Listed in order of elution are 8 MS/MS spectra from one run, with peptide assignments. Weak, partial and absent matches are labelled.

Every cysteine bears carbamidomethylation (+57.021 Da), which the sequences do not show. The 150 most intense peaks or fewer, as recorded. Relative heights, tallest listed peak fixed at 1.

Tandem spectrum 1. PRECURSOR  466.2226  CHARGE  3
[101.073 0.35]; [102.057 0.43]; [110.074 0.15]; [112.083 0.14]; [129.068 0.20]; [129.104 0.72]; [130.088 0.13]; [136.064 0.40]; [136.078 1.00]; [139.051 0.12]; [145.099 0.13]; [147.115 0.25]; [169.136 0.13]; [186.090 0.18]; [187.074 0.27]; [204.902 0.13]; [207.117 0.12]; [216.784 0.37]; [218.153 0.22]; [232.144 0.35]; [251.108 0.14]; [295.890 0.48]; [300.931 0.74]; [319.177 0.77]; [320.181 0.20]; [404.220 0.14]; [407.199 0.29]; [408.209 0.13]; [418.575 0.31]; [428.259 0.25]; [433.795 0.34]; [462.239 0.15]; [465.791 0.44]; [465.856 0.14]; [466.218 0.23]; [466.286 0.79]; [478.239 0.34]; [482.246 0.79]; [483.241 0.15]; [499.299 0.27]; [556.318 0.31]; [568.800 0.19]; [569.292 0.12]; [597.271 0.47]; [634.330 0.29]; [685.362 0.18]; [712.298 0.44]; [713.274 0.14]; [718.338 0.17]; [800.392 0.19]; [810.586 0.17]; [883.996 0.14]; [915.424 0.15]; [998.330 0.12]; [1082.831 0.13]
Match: no reliable match

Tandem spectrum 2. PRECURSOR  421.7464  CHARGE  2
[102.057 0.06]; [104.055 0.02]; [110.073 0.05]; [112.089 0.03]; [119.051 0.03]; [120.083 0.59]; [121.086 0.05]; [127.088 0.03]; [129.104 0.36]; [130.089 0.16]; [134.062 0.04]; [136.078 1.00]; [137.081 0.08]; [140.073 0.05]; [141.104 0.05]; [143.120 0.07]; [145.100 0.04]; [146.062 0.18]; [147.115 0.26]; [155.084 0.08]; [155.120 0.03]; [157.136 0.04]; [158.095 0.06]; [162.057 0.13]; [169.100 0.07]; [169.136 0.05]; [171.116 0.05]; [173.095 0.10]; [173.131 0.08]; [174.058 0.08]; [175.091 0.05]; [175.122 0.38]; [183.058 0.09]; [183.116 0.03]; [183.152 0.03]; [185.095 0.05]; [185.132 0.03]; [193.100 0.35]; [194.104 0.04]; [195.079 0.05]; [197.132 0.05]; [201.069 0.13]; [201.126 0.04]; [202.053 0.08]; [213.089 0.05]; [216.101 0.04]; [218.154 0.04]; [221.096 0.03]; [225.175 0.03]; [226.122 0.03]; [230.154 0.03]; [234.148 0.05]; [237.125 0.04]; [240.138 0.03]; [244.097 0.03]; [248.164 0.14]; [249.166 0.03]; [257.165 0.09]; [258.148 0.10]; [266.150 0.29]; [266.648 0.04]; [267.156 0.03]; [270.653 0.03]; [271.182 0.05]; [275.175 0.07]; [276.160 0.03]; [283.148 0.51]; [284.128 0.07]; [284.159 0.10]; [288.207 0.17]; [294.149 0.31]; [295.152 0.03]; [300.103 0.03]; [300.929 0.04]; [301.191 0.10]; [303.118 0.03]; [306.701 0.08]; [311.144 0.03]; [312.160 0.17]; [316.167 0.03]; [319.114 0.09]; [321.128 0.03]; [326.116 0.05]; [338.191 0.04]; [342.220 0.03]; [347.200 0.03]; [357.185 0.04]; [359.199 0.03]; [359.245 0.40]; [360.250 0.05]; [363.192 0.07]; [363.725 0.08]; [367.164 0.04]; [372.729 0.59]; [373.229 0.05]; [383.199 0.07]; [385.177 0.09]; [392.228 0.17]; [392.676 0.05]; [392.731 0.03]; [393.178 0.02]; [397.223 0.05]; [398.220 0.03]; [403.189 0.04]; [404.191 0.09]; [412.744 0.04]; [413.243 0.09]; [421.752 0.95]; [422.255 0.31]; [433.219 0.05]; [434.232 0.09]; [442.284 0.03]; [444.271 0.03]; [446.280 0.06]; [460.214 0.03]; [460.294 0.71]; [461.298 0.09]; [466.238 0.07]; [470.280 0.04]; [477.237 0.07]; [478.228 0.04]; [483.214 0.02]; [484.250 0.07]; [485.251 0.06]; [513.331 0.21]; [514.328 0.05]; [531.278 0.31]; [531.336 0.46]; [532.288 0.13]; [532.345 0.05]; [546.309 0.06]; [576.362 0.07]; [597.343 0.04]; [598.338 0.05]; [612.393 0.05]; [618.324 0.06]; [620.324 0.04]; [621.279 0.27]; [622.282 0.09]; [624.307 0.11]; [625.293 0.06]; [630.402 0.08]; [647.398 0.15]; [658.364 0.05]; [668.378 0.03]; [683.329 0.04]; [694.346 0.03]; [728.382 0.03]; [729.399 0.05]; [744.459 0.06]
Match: [Glu->pyro-Glu]-ETVATAIR
Conf.: 70%
Not ruled out: something unlisted 30%
Marked peaks: 102.06 (immonium E) | 112.09 (immonium R-17) | 158.10 (y1-17) | 175.12 (y1) | 185.10 (a2) | 195.08 (b2-18) | 213.09 (b2) | 257.17 (y5-18(2+)) | 271.18 (y2-17) | 288.21 (y2) | 294.15 (b3-18) | 295.15 (b3-18 13C) | 306.70 (y6-18(2+)) | 312.16 (b3) | 342.22 (y3-17) | 359.25 (y3) | 360.25 (y3 13C) | 383.20 (b4) | 412.74 (parent-18(2+)) | 442.28 (y4-18) | 460.29 (y4) | 461.30 (y4 13C) | 466.24 (b5-18) | 484.25 (b5) | 531.34 (y5) | 612.39 (y6-18) | 630.40 (y6) | 668.38 (b7)

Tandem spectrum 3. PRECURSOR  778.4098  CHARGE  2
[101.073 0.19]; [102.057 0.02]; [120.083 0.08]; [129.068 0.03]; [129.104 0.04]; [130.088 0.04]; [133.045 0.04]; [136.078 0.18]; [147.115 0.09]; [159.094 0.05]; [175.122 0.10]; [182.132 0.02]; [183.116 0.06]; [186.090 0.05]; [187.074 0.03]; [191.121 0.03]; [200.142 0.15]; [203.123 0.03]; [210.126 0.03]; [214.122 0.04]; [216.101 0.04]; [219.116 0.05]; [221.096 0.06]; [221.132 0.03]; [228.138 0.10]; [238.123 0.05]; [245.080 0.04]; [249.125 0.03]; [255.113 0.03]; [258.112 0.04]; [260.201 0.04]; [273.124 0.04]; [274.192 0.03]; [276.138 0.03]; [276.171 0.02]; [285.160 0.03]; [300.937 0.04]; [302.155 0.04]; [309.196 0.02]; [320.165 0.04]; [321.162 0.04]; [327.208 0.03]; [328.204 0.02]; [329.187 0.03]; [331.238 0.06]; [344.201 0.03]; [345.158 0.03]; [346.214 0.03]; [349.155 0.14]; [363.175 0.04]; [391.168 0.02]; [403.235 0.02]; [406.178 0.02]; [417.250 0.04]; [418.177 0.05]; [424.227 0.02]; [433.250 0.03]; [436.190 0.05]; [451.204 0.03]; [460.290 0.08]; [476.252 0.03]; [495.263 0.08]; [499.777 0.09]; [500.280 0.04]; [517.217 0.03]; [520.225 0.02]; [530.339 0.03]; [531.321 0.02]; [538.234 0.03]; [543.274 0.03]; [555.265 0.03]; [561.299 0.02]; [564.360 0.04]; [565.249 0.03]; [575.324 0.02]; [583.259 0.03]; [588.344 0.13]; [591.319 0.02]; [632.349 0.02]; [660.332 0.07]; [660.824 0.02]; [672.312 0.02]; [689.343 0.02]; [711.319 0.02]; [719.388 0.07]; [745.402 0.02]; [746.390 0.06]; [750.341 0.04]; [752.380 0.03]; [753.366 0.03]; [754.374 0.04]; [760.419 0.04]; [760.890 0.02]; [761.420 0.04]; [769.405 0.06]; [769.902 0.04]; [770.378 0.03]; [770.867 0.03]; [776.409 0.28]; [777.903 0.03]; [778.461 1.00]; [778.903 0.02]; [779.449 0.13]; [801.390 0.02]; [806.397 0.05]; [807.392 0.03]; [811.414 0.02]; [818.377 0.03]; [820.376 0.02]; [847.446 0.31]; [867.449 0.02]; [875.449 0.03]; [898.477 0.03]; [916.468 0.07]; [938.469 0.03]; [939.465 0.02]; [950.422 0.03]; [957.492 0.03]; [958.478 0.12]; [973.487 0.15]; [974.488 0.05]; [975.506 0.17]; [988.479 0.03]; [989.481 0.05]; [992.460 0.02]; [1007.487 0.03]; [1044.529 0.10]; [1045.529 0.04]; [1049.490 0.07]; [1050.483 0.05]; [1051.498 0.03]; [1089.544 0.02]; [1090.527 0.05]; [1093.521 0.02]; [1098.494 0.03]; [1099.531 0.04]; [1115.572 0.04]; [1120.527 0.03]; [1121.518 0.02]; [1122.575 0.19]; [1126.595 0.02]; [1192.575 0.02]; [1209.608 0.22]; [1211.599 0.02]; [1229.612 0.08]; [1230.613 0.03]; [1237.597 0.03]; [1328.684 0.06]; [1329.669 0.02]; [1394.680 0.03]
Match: QVVNAAGPW[Oxidation]VDEVR
Conf.: 40%
Not ruled out: something unlisted 60%
Marked peaks: 101.07 (a1) | 102.06 (immonium E) | 159.09 (immonium W) | 175.12 (y1) | 200.14 (a2) | 210.13 (b2-18) | 228.14 (b2) | 274.19 (y2) | 285.16 (internal VNA) | 309.20 (b3-18) | 327.21 (b3) | 403.24 (y3) | 424.23 (b4-17) | 495.26 (b5-17) | 769.41 (parent-18(2+)) | 769.90 (parent-18(2+) 13C) | 916.47 (y7) | 973.49 (y8) | 974.49 (y8 13C) | 1044.53 (y9) | 1045.53 (y9 13C) | 1115.57 (y10) | 1211.60 (y11-18) | 1229.61 (y11) | 1230.61 (y11 13C) | 1328.68 (y12)

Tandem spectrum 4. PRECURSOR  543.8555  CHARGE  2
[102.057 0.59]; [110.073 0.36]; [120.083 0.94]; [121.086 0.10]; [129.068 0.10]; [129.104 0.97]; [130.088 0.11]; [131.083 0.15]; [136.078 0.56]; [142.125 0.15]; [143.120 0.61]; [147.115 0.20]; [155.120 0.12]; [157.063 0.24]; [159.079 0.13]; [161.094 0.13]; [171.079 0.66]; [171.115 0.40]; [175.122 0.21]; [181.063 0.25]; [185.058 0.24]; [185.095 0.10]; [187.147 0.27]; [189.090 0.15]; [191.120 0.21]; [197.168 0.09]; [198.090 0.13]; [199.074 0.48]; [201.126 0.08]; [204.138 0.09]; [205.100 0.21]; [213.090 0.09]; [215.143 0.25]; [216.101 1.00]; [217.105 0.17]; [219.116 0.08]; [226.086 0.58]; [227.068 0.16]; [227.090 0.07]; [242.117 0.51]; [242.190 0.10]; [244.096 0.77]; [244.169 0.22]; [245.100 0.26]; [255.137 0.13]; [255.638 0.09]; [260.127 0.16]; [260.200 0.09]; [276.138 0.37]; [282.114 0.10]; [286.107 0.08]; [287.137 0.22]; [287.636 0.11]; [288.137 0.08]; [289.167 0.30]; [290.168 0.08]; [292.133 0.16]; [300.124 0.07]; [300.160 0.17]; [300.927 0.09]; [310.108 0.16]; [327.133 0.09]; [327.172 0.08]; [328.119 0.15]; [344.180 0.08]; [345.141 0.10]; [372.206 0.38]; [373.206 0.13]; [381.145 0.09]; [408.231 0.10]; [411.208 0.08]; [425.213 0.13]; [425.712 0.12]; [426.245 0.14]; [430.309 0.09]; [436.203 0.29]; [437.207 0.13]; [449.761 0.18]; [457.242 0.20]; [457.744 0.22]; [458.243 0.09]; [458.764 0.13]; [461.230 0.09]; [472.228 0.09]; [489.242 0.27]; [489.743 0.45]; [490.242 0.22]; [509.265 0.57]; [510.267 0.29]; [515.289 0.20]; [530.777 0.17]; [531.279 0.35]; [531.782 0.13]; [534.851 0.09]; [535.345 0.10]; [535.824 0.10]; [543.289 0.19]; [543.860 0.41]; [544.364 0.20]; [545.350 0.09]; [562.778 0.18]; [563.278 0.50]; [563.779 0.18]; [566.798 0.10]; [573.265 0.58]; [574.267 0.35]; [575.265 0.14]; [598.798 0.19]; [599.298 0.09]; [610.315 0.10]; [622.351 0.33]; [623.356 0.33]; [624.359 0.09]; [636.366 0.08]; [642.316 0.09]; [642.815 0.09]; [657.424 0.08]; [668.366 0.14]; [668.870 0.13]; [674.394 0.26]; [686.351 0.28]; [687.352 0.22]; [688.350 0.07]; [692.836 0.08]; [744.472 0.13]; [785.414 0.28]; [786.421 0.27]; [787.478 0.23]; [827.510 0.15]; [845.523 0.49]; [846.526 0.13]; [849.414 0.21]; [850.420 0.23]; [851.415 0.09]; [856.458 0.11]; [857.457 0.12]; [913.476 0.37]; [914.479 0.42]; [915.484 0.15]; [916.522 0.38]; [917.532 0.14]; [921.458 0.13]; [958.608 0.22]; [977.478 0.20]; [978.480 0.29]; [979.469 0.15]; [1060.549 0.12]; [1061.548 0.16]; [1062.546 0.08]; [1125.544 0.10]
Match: KLTSGVAGLLK
Conf.: 75%
Not ruled out: something unlisted 25%
Marked peaks: 129.10 (y1-18) | 130.09 (y1-17) | 147.12 (y1) | 242.19 (b2) | 260.20 (y2) | 430.31 (y4) | 534.85 (parent-18(2+)) | 535.35 (parent-17(2+)) | 543.86 (parent(2+)) | 544.36 (parent(2+) 13C) | 744.47 (y8) | 827.51 (b9) | 845.52 (y9) | 846.53 (y9 13C) | 958.61 (y10)

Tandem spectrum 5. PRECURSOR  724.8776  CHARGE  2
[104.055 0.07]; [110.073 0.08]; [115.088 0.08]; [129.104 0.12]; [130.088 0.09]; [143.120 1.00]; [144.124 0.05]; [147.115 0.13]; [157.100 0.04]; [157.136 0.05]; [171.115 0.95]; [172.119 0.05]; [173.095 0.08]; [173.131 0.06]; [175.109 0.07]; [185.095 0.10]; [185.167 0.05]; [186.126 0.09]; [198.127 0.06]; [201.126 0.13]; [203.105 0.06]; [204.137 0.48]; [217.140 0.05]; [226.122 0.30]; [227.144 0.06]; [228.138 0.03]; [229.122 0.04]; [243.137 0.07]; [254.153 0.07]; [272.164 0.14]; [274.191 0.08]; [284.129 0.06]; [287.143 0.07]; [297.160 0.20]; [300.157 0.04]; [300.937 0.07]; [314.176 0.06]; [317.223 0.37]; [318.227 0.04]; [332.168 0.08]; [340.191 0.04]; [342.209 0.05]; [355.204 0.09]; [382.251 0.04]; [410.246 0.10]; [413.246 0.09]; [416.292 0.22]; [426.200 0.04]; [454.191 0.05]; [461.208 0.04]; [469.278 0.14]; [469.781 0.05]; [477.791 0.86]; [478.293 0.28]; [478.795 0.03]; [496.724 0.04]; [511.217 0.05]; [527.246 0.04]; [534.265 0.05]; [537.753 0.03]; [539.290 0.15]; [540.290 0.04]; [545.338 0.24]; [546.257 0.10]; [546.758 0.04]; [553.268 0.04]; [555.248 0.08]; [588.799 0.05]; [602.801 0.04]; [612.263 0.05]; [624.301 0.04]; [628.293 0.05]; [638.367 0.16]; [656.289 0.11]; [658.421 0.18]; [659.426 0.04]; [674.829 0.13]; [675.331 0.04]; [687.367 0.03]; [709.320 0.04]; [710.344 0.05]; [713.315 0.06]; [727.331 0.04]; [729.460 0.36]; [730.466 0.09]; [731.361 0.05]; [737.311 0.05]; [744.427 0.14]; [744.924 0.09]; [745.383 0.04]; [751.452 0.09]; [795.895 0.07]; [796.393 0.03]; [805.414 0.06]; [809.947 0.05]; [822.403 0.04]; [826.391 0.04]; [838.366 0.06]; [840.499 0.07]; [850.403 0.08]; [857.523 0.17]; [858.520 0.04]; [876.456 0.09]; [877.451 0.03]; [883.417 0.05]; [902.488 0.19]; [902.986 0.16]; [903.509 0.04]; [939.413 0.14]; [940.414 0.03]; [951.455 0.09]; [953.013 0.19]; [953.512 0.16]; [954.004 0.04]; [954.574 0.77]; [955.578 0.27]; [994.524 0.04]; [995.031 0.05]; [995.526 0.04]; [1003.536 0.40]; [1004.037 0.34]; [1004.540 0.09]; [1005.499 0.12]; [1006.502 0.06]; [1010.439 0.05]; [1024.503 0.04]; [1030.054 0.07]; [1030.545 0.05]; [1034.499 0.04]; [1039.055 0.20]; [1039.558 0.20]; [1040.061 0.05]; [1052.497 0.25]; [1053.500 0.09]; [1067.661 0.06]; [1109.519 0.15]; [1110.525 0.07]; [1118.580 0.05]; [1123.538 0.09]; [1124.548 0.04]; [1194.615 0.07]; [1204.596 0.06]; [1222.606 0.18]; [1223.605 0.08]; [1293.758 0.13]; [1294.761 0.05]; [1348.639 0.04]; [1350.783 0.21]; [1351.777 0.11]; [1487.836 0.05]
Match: no confident match

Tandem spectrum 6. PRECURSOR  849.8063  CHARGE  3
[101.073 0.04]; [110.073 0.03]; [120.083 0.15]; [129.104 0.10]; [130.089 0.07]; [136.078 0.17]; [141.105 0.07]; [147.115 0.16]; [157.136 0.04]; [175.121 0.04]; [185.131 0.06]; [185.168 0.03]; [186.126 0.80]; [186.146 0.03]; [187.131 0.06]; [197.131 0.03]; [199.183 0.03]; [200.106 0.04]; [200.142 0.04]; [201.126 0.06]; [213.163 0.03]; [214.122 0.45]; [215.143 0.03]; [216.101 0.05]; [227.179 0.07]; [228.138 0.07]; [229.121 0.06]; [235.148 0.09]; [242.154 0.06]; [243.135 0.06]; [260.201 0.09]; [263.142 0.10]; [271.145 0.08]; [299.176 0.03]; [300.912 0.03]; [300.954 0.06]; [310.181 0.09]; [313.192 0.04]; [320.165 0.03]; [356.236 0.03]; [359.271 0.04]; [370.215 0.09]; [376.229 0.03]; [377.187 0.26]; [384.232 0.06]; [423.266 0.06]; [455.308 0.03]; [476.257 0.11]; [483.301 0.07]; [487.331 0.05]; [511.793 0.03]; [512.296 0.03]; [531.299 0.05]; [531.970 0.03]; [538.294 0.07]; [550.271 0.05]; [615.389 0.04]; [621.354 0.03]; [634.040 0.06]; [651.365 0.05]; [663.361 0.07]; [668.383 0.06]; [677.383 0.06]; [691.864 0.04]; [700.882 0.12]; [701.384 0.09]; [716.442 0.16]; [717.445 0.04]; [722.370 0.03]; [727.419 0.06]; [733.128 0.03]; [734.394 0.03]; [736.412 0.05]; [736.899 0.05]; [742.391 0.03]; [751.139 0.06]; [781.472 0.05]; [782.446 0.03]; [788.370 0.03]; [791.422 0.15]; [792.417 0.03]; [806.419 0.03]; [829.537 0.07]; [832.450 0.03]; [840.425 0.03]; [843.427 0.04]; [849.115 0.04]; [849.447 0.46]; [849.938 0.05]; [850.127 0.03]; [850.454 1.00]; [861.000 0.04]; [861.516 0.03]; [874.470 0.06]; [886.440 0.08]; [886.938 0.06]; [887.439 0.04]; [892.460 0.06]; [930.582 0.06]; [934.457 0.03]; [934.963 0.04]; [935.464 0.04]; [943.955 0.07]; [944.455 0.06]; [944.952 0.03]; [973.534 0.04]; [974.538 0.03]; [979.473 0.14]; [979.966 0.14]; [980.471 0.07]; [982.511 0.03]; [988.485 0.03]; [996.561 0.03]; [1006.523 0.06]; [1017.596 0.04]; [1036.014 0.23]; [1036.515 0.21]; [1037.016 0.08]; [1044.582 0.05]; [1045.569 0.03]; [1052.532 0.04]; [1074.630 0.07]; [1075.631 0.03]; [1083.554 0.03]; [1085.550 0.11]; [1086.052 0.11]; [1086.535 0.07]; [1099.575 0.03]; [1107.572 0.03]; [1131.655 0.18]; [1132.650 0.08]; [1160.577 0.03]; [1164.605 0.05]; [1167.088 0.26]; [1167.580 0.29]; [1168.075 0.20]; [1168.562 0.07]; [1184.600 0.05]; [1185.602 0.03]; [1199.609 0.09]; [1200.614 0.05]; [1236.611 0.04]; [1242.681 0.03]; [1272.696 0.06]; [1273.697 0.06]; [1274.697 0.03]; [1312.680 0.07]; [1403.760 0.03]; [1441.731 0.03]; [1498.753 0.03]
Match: IAGAAVANITGGFGSQGGSTLTQQVIK with an M+1 precursor
Conf.: 99%
Molecular formula: C110H184N32O37
Theoretical neutral mass: 2545.3500 Da
Matched intensity: 18%
Marked peaks: 101.07 (immonium Q) | 120.08 (immonium F) | 129.10 (y1-18) | 130.09 (y1-17) | 147.12 (y1) | 157.14 (a2) | 185.13 (b2) | 242.15 (b3) | 260.20 (y2) | 313.19 (b4) | 356.24 (a5) | 359.27 (y3) | 384.23 (b5) | 455.31 (a6) | 483.30 (b6) | 487.33 (y4) | 615.39 (y5) | 621.35 (y12-18(2+)) | 668.38 (b8) | 716.44 (y6) | 717.45 (y6 13C) | 781.47 (b9) | 874.47 (y18-18(2+)) | 930.58 (y8) | 996.56 (b12) | 1074.63 (y10) | 1075.63 (y10 13C) | 1131.66 (y11) | 1132.65 (y11 13C) | 1242.68 (y12-17) | 1273.70 (parent(2+)) | 1403.76 (y14)

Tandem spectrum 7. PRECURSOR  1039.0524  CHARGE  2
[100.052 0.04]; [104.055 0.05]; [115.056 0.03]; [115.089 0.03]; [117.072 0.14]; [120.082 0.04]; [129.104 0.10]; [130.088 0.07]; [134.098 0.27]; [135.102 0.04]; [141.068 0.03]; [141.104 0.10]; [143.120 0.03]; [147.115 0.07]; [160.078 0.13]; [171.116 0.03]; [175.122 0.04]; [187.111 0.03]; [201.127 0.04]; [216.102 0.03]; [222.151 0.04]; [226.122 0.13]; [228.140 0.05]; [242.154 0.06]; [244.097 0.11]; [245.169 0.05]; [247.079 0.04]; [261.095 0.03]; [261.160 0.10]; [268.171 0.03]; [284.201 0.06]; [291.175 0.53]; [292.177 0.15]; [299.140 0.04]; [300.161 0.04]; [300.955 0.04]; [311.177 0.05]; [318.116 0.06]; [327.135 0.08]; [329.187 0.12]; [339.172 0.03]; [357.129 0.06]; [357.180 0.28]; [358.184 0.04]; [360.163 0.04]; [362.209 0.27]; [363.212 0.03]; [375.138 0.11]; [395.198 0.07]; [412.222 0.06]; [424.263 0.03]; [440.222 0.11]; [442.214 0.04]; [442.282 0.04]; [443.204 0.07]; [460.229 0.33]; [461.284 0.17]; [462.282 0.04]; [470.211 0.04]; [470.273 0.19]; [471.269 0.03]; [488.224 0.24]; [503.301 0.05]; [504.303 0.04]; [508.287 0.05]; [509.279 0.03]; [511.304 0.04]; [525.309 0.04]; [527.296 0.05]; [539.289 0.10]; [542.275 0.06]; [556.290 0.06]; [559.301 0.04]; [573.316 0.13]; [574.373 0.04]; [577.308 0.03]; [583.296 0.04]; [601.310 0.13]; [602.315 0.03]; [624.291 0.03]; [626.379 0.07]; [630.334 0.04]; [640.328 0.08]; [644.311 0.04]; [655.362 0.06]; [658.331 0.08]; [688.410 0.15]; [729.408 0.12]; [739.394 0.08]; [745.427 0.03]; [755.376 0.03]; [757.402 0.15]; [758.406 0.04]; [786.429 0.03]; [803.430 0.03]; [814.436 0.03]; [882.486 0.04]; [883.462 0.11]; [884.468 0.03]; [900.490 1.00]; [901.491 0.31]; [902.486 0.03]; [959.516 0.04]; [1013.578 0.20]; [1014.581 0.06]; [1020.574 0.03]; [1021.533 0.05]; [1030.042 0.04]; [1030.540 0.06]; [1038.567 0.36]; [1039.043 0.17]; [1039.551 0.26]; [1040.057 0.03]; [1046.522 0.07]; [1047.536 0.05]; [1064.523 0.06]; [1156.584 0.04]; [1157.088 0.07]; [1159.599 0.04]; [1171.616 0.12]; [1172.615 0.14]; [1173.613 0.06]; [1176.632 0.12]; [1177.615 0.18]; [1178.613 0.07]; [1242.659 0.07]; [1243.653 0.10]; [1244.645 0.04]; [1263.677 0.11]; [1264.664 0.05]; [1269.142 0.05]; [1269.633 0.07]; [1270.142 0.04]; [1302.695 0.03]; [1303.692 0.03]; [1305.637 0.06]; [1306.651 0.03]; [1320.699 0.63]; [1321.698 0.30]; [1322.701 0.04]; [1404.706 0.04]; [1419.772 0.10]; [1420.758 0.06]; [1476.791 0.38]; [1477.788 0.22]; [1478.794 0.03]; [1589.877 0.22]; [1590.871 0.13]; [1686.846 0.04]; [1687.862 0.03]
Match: MN[Deamidated]AGILGVGSYIPDNIVTNK
Conf.: 98%
Molecular formula: C91H149N23O30S
Theoretical neutral mass: 2076.0561 Da
Precursor error: +16.4 ppm
Matched intensity: 57%
From protein: Beta-ketoacyl-[acyl-carrier-protein] synthase III (fabH, A0A1D2KCR8)
Protein positions: 1-20
Marked peaks: 104.06 (immonium M) | 129.10 (y1-18) | 130.09 (y1-17) | 143.12 (internal GI-28) | 147.12 (y1) | 171.12 (internal GI) | 201.13 (internal VT) | 216.10 (internal TN) | 242.15 (internal AGI) | 244.10 (internal N[Deamidated]AG) | 247.08 (b2) | 261.16 (y2) | 284.20 (internal GIL) | 318.12 (b3) | 327.14 (internal PDN) | 357.13 (b4-18) | 357.18 (internal N[Deamidated]AGI) | 358.18 (internal N[Deamidated]AGI 13C) | 362.21 (y3) | 363.21 (y3 13C) | 375.14 (b4) | 440.22 (internal IPDN) | 460.23 (a5) | 470.21 (b5-18) | 488.22 (b5) | 539.29 (internal PDNIV) | 573.32 (a6) | 583.30 (b6-18) | 601.31 (b6) | 602.32 (b6 13C) | 630.33 (a7) | 640.33 (b7-18) | 658.33 (b7) | 688.41 (y6) | 729.41 (a8) | 739.39 (b8-18) | 757.40 (b8) | 758.41 (b8 13C) | 786.43 (y15-18(2+)) | 803.43 (y7) | 882.49 (y8-18) | 883.46 (y8-17) | 884.47 (y8-17 13C) | 900.49 (y8) | 901.49 (y8 13C) | 1013.58 (y9) | 1014.58 (y9 13C) | 1030.04 (parent-18(2+)) | 1030.54 (parent-18(2+) 13C) | 1046.52 (b11-18) | 1064.52 (b11) | 1159.60 (b12-18) | 1177.62 (b12) | 1178.61 (b12 13C) | 1263.68 (y11) | 1302.70 (y12-18) | 1303.69 (y12-18 13C) | 1320.70 (y12) | 1321.70 (y12 13C) | 1322.70 (y12 13C2) | 1419.77 (y13) | 1476.79 (y14) | 1477.79 (y14 13C) | 1478.79 (y14 13C2) | 1589.88 (y15) | 1590.87 (y15 13C)

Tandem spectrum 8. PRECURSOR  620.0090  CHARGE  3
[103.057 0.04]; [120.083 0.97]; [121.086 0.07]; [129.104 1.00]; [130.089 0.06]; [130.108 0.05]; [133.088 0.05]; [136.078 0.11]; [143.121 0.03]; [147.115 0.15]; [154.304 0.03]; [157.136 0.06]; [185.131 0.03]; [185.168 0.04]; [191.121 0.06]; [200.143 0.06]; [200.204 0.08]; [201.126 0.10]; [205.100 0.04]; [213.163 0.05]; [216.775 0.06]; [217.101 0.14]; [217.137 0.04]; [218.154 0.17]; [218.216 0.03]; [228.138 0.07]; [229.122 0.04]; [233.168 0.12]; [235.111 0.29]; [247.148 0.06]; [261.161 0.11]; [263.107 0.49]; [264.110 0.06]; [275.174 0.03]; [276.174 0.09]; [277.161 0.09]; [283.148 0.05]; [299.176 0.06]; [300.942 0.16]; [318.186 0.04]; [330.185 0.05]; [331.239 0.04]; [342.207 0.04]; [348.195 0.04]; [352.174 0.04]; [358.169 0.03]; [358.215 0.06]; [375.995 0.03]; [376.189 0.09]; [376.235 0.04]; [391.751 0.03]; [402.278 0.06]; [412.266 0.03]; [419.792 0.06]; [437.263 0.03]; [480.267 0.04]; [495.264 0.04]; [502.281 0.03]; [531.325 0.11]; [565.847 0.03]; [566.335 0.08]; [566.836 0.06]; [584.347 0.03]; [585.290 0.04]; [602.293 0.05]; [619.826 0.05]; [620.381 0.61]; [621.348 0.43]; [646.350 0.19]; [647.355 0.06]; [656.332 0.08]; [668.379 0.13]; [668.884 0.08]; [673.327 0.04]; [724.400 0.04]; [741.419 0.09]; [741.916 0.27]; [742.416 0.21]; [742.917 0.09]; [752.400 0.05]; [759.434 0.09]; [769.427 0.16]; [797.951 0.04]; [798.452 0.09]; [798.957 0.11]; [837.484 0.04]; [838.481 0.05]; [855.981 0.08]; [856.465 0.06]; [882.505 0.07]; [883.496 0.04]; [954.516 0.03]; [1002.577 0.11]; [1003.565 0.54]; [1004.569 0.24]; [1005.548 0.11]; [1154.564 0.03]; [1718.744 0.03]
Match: FDIFGFKPFIN[Deamidated]EAIAK
Conf.: 99%
Molecular formula: C92H132N18O23
Theoretical neutral mass: 1856.9713 Da
Precursor error: +18.2 ppm
Matched intensity: 65%
From protein: DEAD-box ATP-dependent RNA helicase CshB (cshB, A0A1D2K914)
Protein positions: 8-23
Marked peaks: 120.08 (immonium F) | 121.09 (immonium F 13C) | 129.10 (y1-18) | 130.09 (y1-17) | 130.11 (y1-18 13C) | 147.12 (y1) | 157.14 (internal AI-28) | 185.13 (internal AI) | 200.14 (y2-18) | 201.13 (y2-17) | 205.10 (internal FG) | 218.15 (y2) | 229.12 (internal DI) | 233.17 (internal IF-28) | 235.11 (a2) | 261.16 (internal IF) | 263.11 (b2) | 264.11 (b2 13C) | 276.17 (internal FK) | 318.19 (internal IFG) | 331.24 (y3) | 348.20 (a3) | 358.17 (internal IN[Deamidated]E) | 358.22 (internal PFI) | 376.19 (b3) | 402.28 (y4) | 480.27 (internal FGFK) | 502.28 (y9(2+)) | 531.33 (y5) | 566.34 (y10(2+)) | 566.84 (y10(2+) 13C) | 602.29 (internal PFIN[Deamidated]E) | 646.35 (y6) | 647.36 (y6 13C) | 668.38 (y12(2+)) | 668.88 (y12(2+) 13C) | 673.33 (internal PFIN[Deamidated]EA) | 741.42 (y7-18) | 741.92 (y13(2+)) | 742.42 (y13(2+) 13C) | 742.92 (y13(2+) 13C2) | 759.43 (y7) | 798.45 (y14(2+)) | 798.96 (y14(2+) 13C) | 855.98 (y15(2+)) | 856.47 (b15(2+)) | 1003.57 (y9) | 1004.57 (y9 13C)

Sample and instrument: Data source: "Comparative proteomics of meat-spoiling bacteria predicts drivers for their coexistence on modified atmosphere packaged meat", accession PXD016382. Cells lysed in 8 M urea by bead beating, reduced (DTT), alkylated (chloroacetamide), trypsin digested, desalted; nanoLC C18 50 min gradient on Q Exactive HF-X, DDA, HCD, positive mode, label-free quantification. Sample conditions: material: bacterial cells; medium: meat simulation medium; time: exponential growth phase. Digestion enzyme: trypsin. Tandem mass spectra were obtained on Q Exactive HF-X by means of HCD fragmentation.